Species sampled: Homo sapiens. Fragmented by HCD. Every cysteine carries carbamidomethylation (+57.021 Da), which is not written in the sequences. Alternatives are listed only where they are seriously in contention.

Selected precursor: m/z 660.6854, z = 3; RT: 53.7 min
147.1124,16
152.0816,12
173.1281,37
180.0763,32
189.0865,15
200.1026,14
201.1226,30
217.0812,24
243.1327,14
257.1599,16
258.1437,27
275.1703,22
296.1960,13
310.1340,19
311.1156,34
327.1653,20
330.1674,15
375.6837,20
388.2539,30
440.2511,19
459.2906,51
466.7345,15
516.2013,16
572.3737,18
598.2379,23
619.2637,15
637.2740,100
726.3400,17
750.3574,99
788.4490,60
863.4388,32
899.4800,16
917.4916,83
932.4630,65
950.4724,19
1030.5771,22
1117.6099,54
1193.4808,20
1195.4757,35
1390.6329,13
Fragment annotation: 147.1124: y1+ | 275.1703: y2+ | 388.2539: y3+ | 459.2906: y4+ | 572.3737: y5+ | 788.4490: y7+ | 917.4916: y8+ | 1030.5771: y9+ | 1117.6099: y10+ | 180.0763: b1+ | 311.1156: b2+ | 637.2740: b5+ | 750.3574: b6+ | 375.6837: b6++ | 863.4388: b7+ | 950.4724: b8+ | 257.1599: y2-H2O+ | 258.1437: y2-NH3+ | 899.4800: y8-H2O+ | 619.2637: b5-H2O+ | 310.1340: b5-H2O++ | 932.4630: b8-H2O+ | 466.7345: b8-H2O++ | 152.0816: a1+ | 173.1281: int(LS-CO) | 189.0865: int(ES-CO) | 201.1226: int(LS) | 217.0812: int(ES) | 243.1327: int(IE) | 327.1653: int(PTQ) | 330.1674: int(SIE) | 440.2511: int(PTQL)
Call: [Acetyl]-HMPTQLLSIEESLALQK
Confidence in the match: confident
Competing matches: -
Modified residues: acetylation on the N-terminus; Chemical formula: C87H146N22O28S; Mass error: -2.7 ppm; Matched intensity: 88%; Bond coverage: 13 of 16; Species: Homo sapiens; Residues whose order the peaks leave open: P3-Q5, E11-S12